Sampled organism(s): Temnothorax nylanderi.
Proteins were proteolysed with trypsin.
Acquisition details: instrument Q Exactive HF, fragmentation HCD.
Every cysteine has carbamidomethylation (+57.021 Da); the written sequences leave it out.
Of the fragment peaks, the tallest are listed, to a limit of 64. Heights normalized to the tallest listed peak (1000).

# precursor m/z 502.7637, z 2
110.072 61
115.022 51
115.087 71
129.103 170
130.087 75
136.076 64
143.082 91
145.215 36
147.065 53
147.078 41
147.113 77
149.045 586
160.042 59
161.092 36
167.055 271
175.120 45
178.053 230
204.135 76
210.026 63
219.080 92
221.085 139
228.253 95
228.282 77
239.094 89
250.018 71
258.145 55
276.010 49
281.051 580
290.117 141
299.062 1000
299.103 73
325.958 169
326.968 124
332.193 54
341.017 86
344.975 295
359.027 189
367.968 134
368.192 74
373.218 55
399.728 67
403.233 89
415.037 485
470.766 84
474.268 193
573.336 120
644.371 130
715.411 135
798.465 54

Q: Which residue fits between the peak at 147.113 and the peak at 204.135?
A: The observed gap, 57.022, agrees with the residue mass of glycine (G), 57.021.

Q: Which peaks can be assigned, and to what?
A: 147.11 = y1 +K, 204.14 = y2 +G, 332.19 = y3 +Q, 403.23 = y4 +A, 474.27 = y5 +A, 573.34 = y6 +V, 644.37 = y7 +A, 715.41 = y8 +A, 143.08 = b2 +AA, 290.12 = b3 +M[Oxidation], 129.10 = y1-H2O, 130.09 = y1-NH3, 368.19 = b5-CH4SO, 115.09 = a2, 470.77 = precursor-CH4SO++

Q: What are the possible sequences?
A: AAM[Oxidation]AAVAAQGK
Probability correct: 99%
Other contenders: n/a

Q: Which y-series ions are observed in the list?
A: y1, y2, y3, y4, y5, y6, y7 and y8.

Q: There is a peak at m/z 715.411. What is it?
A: m/z 715.411 corresponds to y8, i.e. the last 8 residues (AAVAAQGK), charge 1+.

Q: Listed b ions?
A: b2 and b3.

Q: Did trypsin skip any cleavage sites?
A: No missed sites.